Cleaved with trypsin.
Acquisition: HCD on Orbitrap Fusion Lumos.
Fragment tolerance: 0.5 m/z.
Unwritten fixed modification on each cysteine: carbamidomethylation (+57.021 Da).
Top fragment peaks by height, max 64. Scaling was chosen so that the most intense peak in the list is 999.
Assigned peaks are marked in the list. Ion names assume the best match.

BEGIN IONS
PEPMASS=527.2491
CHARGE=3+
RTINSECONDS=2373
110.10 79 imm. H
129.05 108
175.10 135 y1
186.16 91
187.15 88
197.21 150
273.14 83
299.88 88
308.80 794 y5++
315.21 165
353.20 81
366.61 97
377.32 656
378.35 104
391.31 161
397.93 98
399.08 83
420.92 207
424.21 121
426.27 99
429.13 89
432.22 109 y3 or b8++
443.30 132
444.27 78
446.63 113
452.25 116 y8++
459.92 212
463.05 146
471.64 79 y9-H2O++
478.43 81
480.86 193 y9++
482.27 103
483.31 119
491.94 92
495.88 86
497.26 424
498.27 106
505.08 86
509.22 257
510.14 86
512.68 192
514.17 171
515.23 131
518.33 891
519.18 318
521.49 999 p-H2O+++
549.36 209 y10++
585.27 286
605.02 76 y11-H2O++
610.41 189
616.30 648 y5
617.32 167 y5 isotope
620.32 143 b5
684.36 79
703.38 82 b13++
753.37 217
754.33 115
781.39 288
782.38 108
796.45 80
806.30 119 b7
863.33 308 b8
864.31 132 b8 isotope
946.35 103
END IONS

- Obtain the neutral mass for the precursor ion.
  1578.725 Da. Working: subtract the proton mass 1.00728 from the m/z, then multiply by 3.

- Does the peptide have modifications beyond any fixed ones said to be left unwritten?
  Yes, the peptide bears cyclisation to pyroglutamate on the N-terminus.

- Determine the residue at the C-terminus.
  It is arginine (R).

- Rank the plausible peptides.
  (pyro)-QLEEHGEGTPSKER
Est. probability: 0.99
Could also be: none found

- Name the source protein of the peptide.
  28S rRNA (cytosine-C(5))-methyltransferase (Nsun5, Q8K4F6), residues 317 to 330.